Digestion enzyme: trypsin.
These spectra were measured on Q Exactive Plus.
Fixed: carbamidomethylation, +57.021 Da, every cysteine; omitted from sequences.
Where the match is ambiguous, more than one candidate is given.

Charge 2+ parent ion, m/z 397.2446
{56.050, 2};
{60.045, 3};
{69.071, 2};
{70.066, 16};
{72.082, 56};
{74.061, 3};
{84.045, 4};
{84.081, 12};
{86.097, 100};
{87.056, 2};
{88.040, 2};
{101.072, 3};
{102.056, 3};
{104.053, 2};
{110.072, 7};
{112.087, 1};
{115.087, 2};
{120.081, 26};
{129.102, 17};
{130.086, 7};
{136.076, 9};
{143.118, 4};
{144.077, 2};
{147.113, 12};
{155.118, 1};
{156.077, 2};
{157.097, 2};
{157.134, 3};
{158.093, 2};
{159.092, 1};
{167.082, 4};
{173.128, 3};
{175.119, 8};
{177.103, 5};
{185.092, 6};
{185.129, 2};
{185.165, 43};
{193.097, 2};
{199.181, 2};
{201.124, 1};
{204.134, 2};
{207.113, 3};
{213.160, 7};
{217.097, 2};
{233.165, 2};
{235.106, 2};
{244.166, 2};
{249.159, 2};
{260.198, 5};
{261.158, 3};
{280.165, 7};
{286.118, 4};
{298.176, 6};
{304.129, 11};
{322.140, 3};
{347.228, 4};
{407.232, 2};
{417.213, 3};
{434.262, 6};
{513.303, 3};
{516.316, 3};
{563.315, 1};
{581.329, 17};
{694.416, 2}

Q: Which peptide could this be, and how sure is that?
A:
* VIFSSIK (prob. 99%)

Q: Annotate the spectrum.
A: {"60.045": "S immonium", "72.082": "V immonium", "84.081": "K-NH3 immonium", "86.097": "L/I immonium", "120.081": "F immonium", "129.102": "y1-H2O+", "130.086": "y1-NH3+", "147.113": "y1+", "173.128": "SI-CO internal", "185.165": "a2+", "201.124": "SI internal", "207.113": "FS-CO internal", "213.160": "b2+", "217.097": "FS-H2O internal", "233.165": "IF-CO internal", "235.106": "FS internal", "260.198": "y2+", "261.158": "IF internal", "304.129": "FSS-H2O internal", "322.140": "FSS internal", "347.228": "y3+", "434.262": "y4+", "563.315": "y5-H2O+", "581.329": "y5+", "694.416": "y6+"}